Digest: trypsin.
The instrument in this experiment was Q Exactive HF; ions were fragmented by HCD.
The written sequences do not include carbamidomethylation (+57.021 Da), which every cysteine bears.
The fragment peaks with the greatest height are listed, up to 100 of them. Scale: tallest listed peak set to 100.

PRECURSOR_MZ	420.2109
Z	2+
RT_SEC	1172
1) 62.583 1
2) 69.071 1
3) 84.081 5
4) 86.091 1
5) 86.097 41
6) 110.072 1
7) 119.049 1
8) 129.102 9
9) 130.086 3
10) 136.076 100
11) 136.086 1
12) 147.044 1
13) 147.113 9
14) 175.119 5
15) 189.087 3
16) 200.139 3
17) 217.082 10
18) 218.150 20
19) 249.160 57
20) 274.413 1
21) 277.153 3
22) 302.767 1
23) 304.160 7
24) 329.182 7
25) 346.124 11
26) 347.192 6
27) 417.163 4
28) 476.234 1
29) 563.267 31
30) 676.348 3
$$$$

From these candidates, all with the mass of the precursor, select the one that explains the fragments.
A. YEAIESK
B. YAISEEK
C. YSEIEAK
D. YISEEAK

Answer: D, YISEEAK.

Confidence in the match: confident, 99%
Explained peaks:
147.11 → y1
218.15 → y2
347.19 → y3
476.23 → y4
563.27 → y5
676.35 → y6
277.15 → b2
129.10 → y1-H2O
130.09 → y1-NH3
200.14 → y2-H2O
329.18 → y3-H2O
249.16 → a2
189.09 → int. SE-CO
217.08 → int. SE
346.12 → int. SEE
417.16 → int. SEEA
84.08 → K-NH3 immonium
86.10 → L/I immonium
136.08 → Y immonium